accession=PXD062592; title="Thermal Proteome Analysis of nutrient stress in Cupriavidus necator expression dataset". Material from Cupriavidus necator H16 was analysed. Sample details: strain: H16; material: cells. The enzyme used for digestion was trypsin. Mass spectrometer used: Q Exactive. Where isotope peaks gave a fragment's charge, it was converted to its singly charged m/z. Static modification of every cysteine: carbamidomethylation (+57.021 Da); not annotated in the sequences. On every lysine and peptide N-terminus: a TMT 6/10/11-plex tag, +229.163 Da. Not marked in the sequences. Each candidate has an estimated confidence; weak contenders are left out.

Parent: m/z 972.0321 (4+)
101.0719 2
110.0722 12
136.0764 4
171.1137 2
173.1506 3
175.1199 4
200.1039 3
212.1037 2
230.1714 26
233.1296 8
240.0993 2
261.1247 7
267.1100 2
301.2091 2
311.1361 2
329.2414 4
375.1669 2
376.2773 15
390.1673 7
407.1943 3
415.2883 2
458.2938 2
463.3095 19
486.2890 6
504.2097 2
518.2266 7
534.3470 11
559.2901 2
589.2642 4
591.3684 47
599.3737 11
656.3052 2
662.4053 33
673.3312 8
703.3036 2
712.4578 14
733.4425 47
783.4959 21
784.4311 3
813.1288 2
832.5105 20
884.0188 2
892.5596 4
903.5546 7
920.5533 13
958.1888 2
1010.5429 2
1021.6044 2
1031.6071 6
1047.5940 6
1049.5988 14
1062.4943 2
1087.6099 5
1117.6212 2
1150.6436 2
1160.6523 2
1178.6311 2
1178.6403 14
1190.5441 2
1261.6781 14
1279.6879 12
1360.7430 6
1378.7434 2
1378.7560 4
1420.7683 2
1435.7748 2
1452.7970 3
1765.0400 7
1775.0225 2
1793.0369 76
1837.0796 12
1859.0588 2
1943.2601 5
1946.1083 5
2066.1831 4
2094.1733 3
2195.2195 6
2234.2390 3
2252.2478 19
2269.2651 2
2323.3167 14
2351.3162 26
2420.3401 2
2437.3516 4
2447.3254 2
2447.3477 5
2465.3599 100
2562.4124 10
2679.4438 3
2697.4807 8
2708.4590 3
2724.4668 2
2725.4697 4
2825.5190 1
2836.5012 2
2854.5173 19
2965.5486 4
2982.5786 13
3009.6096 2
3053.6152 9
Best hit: ANALLAHEETVGKPGFTGVNPYEQAVAAGASK (prob. 99%)
Modified residues: only the fixed ones | Formula: C165[13C]12H281N42[15N]3O52 | Calculated monoisotopic mass: 3884.1041 Da | Error: -1.2 ppm | Bonds covered: 28 of 31 | Neutral mass: 3884.099 Da | Order not fixed by the main ion series: N2-A3, P14-F16
Peaks accounted for:
- y1 +K, 376.2773
- y2 +S, 463.3095
- y3 +A, 534.3470
- y4 +G, 591.3684
- y5 +A, 662.4053
- y6 +A, 733.4425
- y7 +V, 832.5105
- y8 +A, 903.5546
- y9 +Q, 1031.6071
- y10 +E, 1160.6523
- y12 +PY, 1420.7683
- b1 +A, 301.2091
- b3 +NA, 486.2890
- b4 +L, 599.3737
- b5 +L, 712.4578
- b6 +A, 783.4959
- b7 +H, 920.5533
- b8 +E, 1049.5988
- b9 +E, 1178.6403
- b10 +T, 1279.6879
- b11 +V, 1378.7560
- b12 +G, 1435.7748
- b13 +K, 1793.0369
- b16 +PGF, 2094.1733
- b16(2+), 1047.5940
- b17 +T, 2195.2195
- b18 +G, 2252.2478
- b19 +V, 2351.3162
- b20 +N, 2465.3599
- b21 +P, 2562.4124
- b22 +Y, 2725.4697
- b23 +E, 2854.5173
- b24 +Q, 2982.5786
- b25 +A, 3053.6152
- b10-H2O, 1261.6781
- b11-H2O, 1360.7430
- b13-H2O, 1775.0225
- b18-H2O, 2234.2390
- b18-H2O(2+), 1117.6212
- b20-H2O, 2447.3477
- b22-NH3, 2708.4590
- a3, 458.2938
- a7, 892.5596
- a8, 1021.6044
- a9, 1150.6436
- a13, 1765.0400
- a16, 2066.1831
- a19, 2323.3167
- a20, 2437.3516
- a22, 2697.4807
- internal AV, 171.1137
- internal QA, 200.1039
- internal NP, 212.1037
- internal PY-CO, 233.1296
- internal PY, 261.1247
- internal HE, 267.1100
- internal NPY, 375.1669
- internal PYE, 390.1673
- internal GK, 415.2883
- internal NPYE, 504.2097
- internal PYEQ, 518.2266
- internal PGFTGV, 559.2901
- internal PYEQA, 589.2642
- imm Q, 101.0719
- imm H, 110.0722
- imm Y, 136.0764
- tag ion, 230.1714